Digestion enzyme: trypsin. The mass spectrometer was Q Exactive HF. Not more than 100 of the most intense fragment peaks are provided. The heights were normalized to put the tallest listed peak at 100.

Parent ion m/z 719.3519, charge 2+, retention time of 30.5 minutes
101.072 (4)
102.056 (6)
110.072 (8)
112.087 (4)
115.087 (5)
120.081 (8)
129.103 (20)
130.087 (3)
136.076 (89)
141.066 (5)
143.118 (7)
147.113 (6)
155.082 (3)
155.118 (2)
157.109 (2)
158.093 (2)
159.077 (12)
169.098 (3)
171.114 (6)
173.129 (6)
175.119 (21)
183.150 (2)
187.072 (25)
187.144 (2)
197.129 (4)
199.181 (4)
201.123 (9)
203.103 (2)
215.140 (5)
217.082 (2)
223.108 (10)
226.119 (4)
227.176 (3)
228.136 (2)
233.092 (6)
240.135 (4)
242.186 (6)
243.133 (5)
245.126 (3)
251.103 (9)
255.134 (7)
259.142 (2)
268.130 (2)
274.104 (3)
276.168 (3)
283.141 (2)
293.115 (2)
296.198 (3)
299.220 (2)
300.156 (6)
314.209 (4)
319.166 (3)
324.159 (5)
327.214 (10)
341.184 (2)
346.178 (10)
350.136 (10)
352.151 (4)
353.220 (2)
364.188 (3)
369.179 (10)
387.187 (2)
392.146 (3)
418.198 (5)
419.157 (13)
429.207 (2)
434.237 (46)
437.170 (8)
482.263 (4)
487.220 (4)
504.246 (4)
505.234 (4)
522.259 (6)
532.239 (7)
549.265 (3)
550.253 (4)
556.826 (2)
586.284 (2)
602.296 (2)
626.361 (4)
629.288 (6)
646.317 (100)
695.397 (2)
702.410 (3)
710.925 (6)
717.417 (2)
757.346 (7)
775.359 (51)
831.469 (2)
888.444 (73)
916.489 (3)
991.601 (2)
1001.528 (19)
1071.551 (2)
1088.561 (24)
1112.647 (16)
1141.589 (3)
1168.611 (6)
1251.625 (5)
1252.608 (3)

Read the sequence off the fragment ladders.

Given a precursor m/z of 719.3519 and a charge of 2+, the neutral mass equals 1436.689 Da.

y ladder from the C-terminus, baseline water + proton = 19.018:
y1 175.119: +156.101 = R
y2 276.168: +101.049 = T
y4 434.237: +158.069 = a gap (could be A + S, or G + T, in either order)
y5 549.265: +115.028 = D
y6 646.317: +97.052 = P
y7 775.359: +129.042 = E
y8 888.444: +113.085 = L/I
y9 1001.528: +113.084 = L/I
y10 1088.561: +87.033 = S
y11 1251.625: +163.064 = Y
How far from the last y ion to MH+? 186.07 = a gap (could be W, or A + D, or E + G, in either order)

b ladder, read from the N-terminal end, beginning with a proton (1.007):
b 187.072: +186.065 = a gap (could be W, or A + D, or E + G, in either order)
b 350.136: +163.064 = Y
b 437.170: +87.034 = S
b 550.253: +113.083 = L/I

Reading, N- to C-terminus: [gap 186.065]YSLLEPD[gap 158.069]TR (unresolved stretches are given as masses). Any L could be I.

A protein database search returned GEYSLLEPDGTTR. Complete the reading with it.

186.065 = GE (calculated 186.064)
158.069 = GT (calculated 158.069)
Peptide mass: 1436.678 Da (calculated).

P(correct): 99%
Peak identities:
y1: 175.119
y2: 276.168
y4: 434.237
y5: 549.265
y6: 646.317
y7: 775.359
y8: 888.444
y9: 1001.528
y10: 1088.561
y11: 1251.625
b2: 187.072
b3: 350.136
b4: 437.170
b5: 550.253
y1-H2O: 157.109
y1-NH3: 158.093
y2-NH3: 259.142
y6-NH3: 629.288
y7-H2O: 757.346
b4-H2O: 419.157
b5-H2O: 532.239
a2: 159.077
a5: 522.259
internal-SL-CO: 173.129
internal-LL-CO: 199.181
internal-SL: 201.123
internal-TT: 203.103
internal-LE-CO: 215.140
internal-YS-CO: 223.108
internal-LL: 227.176
internal-YS-H2O: 233.092
internal-LE: 243.133
internal-YS: 251.103
internal-DGT: 274.104
internal-EY: 293.115
internal-SLL-H2O: 296.198
internal-SLL: 314.209
internal-YSL-H2O: 346.178
internal-YSL: 364.188
Imm-E: 102.056
Imm-R-NH3: 112.087
Imm-Y: 136.076